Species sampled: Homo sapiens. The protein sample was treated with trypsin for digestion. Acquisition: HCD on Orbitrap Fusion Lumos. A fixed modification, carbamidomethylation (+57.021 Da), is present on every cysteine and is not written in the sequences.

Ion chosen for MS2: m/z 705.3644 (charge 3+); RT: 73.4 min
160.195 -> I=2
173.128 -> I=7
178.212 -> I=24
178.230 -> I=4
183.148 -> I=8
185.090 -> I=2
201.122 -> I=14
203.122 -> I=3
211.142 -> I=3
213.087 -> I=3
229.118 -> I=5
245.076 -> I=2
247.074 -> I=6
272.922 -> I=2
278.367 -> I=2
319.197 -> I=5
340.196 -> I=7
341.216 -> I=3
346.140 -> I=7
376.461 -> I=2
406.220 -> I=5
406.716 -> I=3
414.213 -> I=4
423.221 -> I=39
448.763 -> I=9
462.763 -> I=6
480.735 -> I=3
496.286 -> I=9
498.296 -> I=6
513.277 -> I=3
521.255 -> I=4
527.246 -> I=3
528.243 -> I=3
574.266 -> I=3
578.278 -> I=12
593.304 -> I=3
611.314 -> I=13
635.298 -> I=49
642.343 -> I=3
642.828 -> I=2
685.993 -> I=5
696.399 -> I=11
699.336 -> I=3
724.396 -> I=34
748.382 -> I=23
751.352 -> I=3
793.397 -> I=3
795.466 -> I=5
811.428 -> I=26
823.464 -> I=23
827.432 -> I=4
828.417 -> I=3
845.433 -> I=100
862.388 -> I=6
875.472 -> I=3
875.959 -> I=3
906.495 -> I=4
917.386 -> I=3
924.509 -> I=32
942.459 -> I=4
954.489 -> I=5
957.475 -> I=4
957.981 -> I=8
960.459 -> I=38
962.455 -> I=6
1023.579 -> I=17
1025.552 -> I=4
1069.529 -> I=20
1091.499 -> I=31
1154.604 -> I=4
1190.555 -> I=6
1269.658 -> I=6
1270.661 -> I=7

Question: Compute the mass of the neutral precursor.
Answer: The expression (m/z − 1.00728) × 3 evaluates to 2113.071 Da.

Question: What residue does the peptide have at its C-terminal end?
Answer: Lysine (K)

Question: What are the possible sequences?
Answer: ISPK(gg)GVDIVMDPLGGSDTAK (near certain)

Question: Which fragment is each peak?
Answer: [(173.128, "a2"), (183.148, "PL-CO internal"), (185.090, "SP internal"), (201.122, "b2"), (211.142, "PL internal"), (213.087, "DP internal"), (229.118, "DI internal"), (247.074, "MD internal"), (319.197, "y3"), (340.196, "b6-NH3 2+"), (346.140, "VMD internal"), (406.220, "b7 2+"), (414.213, "y9-H2O 2+"), (423.221, "y9 2+"), (462.763, "b8 2+"), (480.735, "y10 2+"), (496.286, "PK(gg)GV internal"), (521.255, "y5"), (527.246, "PLGGSD internal"), (578.278, "y6"), (611.314, "PK(gg)GVD internal"), (635.298, "y7"), (696.399, "b6"), (724.396, "PK(gg)GVDI internal"), (748.382, "y8"), (811.428, "b7"), (827.432, "y9-H2O"), (828.417, "y9-NH3"), (845.433, "y9"), (906.495, "b8-H2O"), (924.509, "b8"), (942.459, "y10-H2O"), (957.475, "y18 2+"), (957.981, "y18 2+ iso1"), (960.459, "y10"), (1023.579, "b9"), (1091.499, "y11"), (1190.555, "y12"), (1269.658, "b11"), (1270.661, "b11 iso1")]

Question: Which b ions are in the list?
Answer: b2, b6, b7, b8, b9 and b11.

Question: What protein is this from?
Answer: Synaptic vesicle membrane protein VAT-1 homolog (VAT1, Q99536), residues 252 to 271.